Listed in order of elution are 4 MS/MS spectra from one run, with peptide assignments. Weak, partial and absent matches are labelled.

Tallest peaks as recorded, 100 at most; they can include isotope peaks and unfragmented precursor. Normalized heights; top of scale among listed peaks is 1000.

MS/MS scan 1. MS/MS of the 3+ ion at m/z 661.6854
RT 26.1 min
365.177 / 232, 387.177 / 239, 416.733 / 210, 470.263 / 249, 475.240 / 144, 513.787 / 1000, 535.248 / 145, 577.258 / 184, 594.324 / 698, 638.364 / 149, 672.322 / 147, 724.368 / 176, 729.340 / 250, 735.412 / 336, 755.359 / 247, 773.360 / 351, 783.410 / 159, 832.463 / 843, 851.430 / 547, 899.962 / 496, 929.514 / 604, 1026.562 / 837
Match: ALPPPENHTPPPPPAPEPK
Reliability: probable
PTMs: none
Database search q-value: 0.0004
Observed mass: 1982.034 Da
Fragment assignments:
| m/z | ion |
|---|---|
| 513.787 | y10++ |
| 832.463 | y8 |
| 1026.562 | y10 |
| 929.514 | y9 |
| 851.430 | y16++ |
| 899.962 | y17++ |
| 735.412 | y7 |
| 470.263 | y4 |
| 416.733 | y8++ |
| 638.364 | y6 |

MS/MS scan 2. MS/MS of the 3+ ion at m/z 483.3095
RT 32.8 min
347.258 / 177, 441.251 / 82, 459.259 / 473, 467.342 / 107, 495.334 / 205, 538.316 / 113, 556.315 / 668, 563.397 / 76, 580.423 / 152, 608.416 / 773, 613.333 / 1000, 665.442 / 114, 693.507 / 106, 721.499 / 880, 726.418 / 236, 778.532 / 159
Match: IPKGVLLIGPPGTGK isolated at M+1
Reliability: probable
PTMs: none
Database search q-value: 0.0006
Observed mass: 1446.907 Da (M+1 peak)
Fragment assignments:
| m/z | ion |
|---|---|
| 613.333 | y7 |
| 721.499 | b7 |
| 608.416 | b6 |
| 556.315 | y6 |
| 459.259 | y5 |
| 726.418 | y8 |
| 495.334 | b5 |
| 580.423 | a6 |
| 693.507 | a7 |
| 441.251 | y5-H2O |

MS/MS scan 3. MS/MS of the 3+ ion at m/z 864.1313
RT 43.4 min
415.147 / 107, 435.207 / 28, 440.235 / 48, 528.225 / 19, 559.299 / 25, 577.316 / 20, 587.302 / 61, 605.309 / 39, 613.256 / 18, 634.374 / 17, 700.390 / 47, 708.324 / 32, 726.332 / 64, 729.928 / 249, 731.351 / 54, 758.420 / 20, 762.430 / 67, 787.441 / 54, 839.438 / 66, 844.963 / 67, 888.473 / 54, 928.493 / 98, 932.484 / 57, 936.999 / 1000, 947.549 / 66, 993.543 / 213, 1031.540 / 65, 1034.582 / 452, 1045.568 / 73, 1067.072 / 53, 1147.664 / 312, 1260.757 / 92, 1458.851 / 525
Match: GLTWFIPSDDPTLISK[Carbamidomethyl]QQLFAR
Reliability: probable
PTMs: carbamidomethylation on K16
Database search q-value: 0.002
Observed mass: 2589.372 Da
Fragment assignments:
| m/z | ion |
|---|---|
| 936.999 | y16++ |
| 1458.851 | y12 |
| 1034.582 | y8 |
| 1147.664 | y9 |
| 729.928 | y12++ |
| 993.543 | y17++ |
| 415.147 | int(PSDD) |
| 928.493 | y16-NH3++ |
| 1260.757 | y10 |
| 844.963 | y14++ |
| 762.430 | y6 |
| 947.549 | y7 |
| 587.302 | b5-H2O |
| 787.441 | y13++ |
| 888.473 | y15++ |
| 1067.072 | y18++ |
| 440.235 | b4-H2O |
| 700.390 | b6-H2O |
| 605.309 | b5 |
| 435.207 | int(TWF) |
| 577.316 | a5 |
| 634.374 | y5 |

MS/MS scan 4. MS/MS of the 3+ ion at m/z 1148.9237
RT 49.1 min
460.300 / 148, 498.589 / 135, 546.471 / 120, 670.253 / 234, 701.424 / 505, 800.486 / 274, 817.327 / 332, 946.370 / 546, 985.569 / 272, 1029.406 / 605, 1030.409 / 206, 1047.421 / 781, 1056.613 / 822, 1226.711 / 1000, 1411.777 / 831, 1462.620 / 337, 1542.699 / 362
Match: TPGHPENFETPGVEATTGPLGQGIANAVGLALAEK isolated at M+1
Reliability: possible
Other candidates: TPGHPEN[Deamidated]FETPGVEATTGPLGQGIANAVGLALAEK (unlikely)
Deamidation and a 13C precursor both add about 1 Da.
Observed mass: 3443.749 Da (M+1 peak)
Fragment assignments under the best match:
| m/z | ion |
|---|---|
| 1226.711 | y13 |
| 1411.777 | y15 |
| 1056.613 | y11 |
| 701.424 | y7 |
| 800.486 | y8 |
| 985.569 | y10 |

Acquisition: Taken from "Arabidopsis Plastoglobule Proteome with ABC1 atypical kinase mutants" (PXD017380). The sample was taken from Arabidopsis thaliana. Protease: trypsin. Note that the instrument was Q Exactive.